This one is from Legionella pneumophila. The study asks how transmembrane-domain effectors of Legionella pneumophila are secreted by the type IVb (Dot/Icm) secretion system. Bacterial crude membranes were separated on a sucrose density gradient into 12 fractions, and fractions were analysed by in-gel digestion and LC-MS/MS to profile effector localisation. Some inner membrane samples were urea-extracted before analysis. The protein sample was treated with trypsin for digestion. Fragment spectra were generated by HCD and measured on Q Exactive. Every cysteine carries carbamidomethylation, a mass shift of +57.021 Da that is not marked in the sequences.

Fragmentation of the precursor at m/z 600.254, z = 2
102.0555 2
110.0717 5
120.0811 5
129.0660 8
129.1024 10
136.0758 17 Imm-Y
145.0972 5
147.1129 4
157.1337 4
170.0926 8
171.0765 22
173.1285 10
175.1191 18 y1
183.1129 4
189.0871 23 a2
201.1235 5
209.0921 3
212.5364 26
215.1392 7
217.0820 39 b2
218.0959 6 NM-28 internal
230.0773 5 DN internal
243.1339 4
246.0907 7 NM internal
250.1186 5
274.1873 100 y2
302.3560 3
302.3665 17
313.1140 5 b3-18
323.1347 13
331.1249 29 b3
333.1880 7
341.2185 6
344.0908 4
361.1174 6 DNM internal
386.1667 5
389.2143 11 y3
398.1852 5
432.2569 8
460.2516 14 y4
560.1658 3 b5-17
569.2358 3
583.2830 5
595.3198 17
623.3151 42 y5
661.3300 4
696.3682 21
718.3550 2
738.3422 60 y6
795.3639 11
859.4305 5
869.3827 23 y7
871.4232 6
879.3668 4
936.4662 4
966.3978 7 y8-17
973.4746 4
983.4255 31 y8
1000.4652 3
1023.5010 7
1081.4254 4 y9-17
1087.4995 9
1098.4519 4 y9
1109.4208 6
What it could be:
  TDNMDYADVR 99%
Modified residues: none
Elemental formula: C48H74N14O20S
Intensity explained: 59%
Bonds covered: 9 of 9
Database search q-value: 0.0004
Observed mass: 1198.493 Da